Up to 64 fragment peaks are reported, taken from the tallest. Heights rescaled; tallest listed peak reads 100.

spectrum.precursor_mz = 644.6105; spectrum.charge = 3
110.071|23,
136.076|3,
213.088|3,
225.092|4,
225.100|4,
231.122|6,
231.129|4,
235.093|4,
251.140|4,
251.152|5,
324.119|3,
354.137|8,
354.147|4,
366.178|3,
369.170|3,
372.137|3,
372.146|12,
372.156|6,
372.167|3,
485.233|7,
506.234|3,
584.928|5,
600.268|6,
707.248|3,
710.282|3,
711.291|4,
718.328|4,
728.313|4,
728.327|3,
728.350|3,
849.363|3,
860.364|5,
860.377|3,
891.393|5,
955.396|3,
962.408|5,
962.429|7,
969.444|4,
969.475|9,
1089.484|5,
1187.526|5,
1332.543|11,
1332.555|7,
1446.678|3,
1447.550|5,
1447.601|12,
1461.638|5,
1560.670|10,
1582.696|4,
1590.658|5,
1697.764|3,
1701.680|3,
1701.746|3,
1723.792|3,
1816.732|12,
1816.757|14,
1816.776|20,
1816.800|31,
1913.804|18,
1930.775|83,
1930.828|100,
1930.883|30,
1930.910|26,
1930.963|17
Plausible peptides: {"DPEEKHSM[+15.9949]AYQDLHSE": "99%"}
Modifications: oxidation on M8
Formula: C80H118N22O32S
Calculated monoisotopic mass: 1930.8003 Da
Precursor error: +4.8 ppm
Explained intensity: 26%
Cleavages seen: 11 of 15
Source protein: Mucin-13 (MUC13, Q9H3R2)
Species: Homo sapiens
Order not fixed by the main ion series: K5-M8, S15-E16
Fragment ions:
110.07: H immonium
136.08: Y immonium
213.09: b2
235.09: y2
324.12: b3-H2O
354.14: y3-H2O
366.18: internal DLH
372.14: internal HSM[+15.9949]
372.16: y3
485.23: y4
600.27: y5
711.29: y6-NH3
718.33: b6-H2O
728.33: y6
849.36: b14 2+
860.36: y14 2+
891.39: y7
962.43: y8
1332.56: b11
1447.60: b12
1461.64: y12
1560.67: b13
1590.66: y13
1701.75: y14-H2O
1816.78: y15

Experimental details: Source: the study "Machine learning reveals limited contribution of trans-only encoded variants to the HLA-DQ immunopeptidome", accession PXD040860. The sample was taken from Homo sapiens. Conditions of this sample: run type: fraction series; strain: IHW09084; material: HLA-homozygous B lymphoblastoid cells; medium: RPMI with 15% fetal bovine serum and sodium pyruvate; extract: HLA-DQ-bound peptides (SPVL3 antibody affinity eluate); fraction: RP-HPLC fraction 17. A protease was not used on the sample before the peptides were measured. MS/MS acquired on TripleTOF 5600.